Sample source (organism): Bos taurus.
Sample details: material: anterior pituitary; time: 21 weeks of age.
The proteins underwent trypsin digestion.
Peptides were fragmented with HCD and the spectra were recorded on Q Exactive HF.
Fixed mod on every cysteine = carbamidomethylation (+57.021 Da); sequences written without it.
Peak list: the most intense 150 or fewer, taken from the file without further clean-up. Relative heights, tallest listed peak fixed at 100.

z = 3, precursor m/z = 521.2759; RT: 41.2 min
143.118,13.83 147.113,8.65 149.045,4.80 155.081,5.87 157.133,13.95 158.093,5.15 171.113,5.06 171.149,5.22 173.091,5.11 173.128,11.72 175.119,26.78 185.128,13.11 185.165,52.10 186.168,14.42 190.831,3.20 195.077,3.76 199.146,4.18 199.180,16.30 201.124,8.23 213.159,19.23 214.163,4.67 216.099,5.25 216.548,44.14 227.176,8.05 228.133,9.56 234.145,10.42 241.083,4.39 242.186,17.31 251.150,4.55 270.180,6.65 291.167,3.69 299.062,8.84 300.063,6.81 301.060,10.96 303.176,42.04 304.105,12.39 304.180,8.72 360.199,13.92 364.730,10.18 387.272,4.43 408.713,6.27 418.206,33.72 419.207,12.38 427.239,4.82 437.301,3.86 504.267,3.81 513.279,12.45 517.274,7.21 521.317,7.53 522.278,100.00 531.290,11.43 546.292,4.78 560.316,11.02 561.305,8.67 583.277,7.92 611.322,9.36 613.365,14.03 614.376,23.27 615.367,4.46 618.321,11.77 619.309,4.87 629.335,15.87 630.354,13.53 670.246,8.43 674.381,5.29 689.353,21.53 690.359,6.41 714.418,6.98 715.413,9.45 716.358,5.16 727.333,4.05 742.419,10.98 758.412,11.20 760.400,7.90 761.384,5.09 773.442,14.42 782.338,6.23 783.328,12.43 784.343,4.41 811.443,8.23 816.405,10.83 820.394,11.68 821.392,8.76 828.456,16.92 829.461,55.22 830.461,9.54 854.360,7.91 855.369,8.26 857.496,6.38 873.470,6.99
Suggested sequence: RGNVTTIMETVGQR (prob. 99%)
Precursor mass error: +1.1 ppm
Backbone bonds with an ion: 8 of 13
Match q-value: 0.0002
Protein: Complex I assembly factor ACAD9, mitochondrial (ACAD9, A0A3Q1MP25)
Location: 456-469
Observed mass: 1560.806 Da
Peak identities: 303.176 y2, 175.119 y1, 689.353 y6, 629.335 b6, 360.199 y3, 820.394 y7, 560.316 y5, 742.419 b7, 611.322 b6-H2O, 821.392 y7 M+1, 304.180 y2 M+1, 873.470 b8, 690.359 y6 M+1, 158.093 y1-NH3, 427.239 b4
Apparently also in the isolation window: AIVQLVNER/2 at m/z 521.31, with 185.128 b2, 418.206 y3, 517.274 y4, 630.354 y5, 758.412 y6